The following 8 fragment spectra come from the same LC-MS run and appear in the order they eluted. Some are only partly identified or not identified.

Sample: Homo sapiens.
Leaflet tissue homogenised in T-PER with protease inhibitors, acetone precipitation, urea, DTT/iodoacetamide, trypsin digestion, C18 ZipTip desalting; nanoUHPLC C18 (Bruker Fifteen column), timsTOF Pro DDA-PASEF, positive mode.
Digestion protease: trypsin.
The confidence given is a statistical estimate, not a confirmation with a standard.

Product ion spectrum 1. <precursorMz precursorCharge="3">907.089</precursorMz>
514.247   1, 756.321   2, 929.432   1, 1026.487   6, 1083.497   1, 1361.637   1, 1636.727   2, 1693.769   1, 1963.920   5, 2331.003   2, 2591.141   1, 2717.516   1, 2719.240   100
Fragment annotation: y10 929.432 | y11 +P 1026.487 | y12 +G 1083.497 | y22 1963.920 | y28 2591.141 | b8 756.321 | b18 1636.727 | b19 +G 1693.769 | precursor 2719.240
Sequences that fit:
1. GAP[Oxidation]GDRGEP[Oxidation]GPP[Oxidation]GPAGFAGPP[Oxidation]GADGQP[Oxidation]GAK - 30%

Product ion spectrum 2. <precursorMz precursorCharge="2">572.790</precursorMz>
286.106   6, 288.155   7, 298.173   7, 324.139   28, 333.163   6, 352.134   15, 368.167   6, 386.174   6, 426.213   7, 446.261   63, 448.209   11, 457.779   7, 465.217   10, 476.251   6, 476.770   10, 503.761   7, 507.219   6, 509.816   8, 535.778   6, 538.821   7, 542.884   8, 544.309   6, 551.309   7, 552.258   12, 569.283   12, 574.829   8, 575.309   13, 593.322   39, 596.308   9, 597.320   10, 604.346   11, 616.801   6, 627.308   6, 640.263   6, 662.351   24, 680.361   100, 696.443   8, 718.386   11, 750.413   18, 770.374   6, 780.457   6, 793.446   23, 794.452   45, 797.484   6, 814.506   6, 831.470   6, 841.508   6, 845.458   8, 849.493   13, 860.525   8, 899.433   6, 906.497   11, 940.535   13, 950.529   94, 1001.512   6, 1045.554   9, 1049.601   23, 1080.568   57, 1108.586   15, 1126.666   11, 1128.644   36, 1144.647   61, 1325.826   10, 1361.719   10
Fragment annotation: y4 446.261 | y6 +SF 680.361 | y7 +L 793.446 | b2 +[Carbamidomethyl]-M[Oxidation]F 352.134 | b3 +L 465.217 | y6-H2O 662.351 | a2 324.139
Sequences that fit:
1. [Carbamidomethyl]-M[Oxidation]FLSFPTTK - 65%

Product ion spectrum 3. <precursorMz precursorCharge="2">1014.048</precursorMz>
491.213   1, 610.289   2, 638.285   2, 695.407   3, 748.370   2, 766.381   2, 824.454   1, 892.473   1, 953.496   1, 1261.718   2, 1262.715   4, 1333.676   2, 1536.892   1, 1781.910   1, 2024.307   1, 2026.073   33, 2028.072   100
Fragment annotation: none
Sequences that fit: unidentified

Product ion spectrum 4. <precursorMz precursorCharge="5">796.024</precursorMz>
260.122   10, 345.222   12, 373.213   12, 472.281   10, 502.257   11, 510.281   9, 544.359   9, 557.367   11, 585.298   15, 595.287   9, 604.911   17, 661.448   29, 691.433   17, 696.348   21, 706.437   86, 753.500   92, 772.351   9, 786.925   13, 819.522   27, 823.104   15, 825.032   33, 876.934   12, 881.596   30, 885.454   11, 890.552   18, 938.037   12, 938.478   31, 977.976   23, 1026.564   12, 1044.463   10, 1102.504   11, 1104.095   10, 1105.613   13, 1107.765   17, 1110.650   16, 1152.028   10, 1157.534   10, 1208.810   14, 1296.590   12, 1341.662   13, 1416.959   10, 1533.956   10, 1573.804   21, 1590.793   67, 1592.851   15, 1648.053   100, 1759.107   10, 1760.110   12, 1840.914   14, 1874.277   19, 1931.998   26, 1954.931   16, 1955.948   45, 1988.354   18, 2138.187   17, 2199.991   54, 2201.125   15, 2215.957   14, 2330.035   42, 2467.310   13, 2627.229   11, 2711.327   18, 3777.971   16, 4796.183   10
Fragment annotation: none
Sequences that fit: no confident match

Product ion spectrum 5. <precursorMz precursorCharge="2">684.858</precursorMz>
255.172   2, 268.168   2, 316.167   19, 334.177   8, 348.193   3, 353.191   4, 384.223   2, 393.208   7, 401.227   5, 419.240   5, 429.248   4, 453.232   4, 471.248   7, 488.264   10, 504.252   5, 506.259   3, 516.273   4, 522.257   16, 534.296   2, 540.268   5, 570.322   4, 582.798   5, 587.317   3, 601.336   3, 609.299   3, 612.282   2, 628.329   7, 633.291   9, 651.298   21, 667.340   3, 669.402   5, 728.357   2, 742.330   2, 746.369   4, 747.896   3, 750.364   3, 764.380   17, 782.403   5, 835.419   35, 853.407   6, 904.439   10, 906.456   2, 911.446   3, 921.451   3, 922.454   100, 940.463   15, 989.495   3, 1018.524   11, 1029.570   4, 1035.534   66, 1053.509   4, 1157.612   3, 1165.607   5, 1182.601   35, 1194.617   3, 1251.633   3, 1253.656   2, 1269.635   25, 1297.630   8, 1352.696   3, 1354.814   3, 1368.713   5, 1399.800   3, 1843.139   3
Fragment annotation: none
Sequences that fit: none found

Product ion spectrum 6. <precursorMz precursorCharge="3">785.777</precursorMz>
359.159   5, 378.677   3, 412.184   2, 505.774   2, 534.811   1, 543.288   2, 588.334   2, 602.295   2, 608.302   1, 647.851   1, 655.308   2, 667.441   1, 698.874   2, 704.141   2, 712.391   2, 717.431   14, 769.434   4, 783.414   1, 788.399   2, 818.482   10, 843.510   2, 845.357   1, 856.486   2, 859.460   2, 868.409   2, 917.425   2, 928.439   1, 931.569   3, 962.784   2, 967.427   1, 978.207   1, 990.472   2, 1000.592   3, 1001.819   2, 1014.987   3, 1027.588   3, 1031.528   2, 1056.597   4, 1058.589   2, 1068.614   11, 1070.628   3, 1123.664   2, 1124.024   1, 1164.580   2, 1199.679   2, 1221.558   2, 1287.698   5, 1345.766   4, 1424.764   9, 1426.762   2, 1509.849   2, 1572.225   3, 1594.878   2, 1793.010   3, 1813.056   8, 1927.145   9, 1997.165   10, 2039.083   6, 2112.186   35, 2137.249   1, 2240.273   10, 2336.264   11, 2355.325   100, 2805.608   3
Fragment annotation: y7 717.431 | y8 +T 818.482 | y9 +L 931.569 | y10 +H 1068.614 | y10^2 534.811 | y16 1813.056 | y18 +AL 1997.165 | y19 +N[Deamidated] 2112.186 | y19^2 1056.597 | y20 +K 2240.273 | b3 +DKN[Deamidated] 359.159 | b5 +AL 543.288 | b11 1287.698 | b12 +H 1424.764 | b13^2 +L 769.434 | b18 2039.083 | b4-H2O 412.184 | b15-H2O^2 859.460 | precursor 2355.325
Sequences that fit:
1. DKN[Deamidated]ALQNIILYHLTPGVFIGK - 90%
Modifications: deamidation on N3
Share of listed intensity explained: 70%
Protein's organism: Homo sapiens

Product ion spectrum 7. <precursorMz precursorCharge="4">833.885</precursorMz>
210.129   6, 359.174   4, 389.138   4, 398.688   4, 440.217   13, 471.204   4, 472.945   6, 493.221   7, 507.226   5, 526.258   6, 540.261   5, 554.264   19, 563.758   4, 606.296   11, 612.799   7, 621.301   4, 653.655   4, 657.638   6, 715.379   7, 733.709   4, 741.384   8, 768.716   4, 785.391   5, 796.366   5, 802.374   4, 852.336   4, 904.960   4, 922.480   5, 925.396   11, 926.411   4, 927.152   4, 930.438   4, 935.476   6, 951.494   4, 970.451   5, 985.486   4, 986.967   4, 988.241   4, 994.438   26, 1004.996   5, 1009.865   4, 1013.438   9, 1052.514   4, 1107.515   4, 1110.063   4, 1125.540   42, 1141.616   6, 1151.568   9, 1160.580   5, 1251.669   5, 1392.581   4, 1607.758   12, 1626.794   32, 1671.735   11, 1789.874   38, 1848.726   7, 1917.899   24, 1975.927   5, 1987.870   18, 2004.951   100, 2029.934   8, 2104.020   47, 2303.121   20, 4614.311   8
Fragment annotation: none
Sequences that fit: no confident match

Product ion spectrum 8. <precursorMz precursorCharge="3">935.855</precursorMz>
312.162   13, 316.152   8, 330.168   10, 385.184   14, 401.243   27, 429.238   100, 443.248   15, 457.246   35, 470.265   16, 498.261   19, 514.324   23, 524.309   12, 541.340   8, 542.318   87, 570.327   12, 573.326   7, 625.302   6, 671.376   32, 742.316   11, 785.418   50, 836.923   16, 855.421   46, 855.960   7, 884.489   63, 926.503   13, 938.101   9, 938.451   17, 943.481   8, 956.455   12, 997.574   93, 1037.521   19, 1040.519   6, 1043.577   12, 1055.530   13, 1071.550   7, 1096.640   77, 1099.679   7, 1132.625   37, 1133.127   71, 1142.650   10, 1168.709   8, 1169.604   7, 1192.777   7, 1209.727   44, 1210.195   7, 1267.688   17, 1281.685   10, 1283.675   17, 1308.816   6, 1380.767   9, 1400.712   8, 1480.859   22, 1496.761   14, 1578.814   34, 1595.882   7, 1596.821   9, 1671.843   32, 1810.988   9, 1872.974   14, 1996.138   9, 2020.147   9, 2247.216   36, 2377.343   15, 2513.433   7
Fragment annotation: y3 +YFK 457.246 | y4 +I 570.327 | y5 +T 671.376 | y6 +N 785.418 | y7 +V 884.489 | y8 +L 997.574 | y9 +V 1096.640 | y10 +L 1209.727 | y20^2 1132.625 | y21 +I 2377.343 | b3 +ITD 330.168 | b4 +V 429.238 | b5 +I 542.318 | b15 1596.821 | y20-NH3 2247.216 | b5-H2O 524.309 | b15-H2O 1578.814 | a4 401.243 | a5 514.324 | int TDV 316.152 | int ELTV 443.248 | y20^2 iso1 1133.127
Sequences that fit:
1. ITDVIPSEAIN[Deamidated]ELTVLVLVNTIYFK - 90%
Modifications: deamidation on N11
Share of listed intensity explained: 63%
Protein's organism: Homo sapiens